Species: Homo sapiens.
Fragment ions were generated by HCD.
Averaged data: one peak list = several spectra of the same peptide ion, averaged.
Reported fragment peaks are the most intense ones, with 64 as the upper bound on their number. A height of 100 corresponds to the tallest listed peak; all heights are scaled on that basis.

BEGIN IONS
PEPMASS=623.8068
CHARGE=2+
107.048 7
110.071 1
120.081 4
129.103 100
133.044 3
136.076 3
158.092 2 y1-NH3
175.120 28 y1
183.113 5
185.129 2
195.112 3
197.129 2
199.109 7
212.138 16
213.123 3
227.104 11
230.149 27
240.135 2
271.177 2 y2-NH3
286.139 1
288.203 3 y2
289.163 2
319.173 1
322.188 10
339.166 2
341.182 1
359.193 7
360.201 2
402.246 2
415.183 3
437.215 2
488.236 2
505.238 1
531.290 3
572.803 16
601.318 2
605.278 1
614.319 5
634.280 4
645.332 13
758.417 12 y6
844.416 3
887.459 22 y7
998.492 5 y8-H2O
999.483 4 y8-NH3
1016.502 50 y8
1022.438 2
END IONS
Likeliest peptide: ETEENAVWIR (confidence 0.98)
PTMs: none; Theoretical neutral mass: 1245.5990 Da; Matched intensity: 31%; Protein's organism: Homo sapiens; Order taken from the database: E1-T2, N5-W8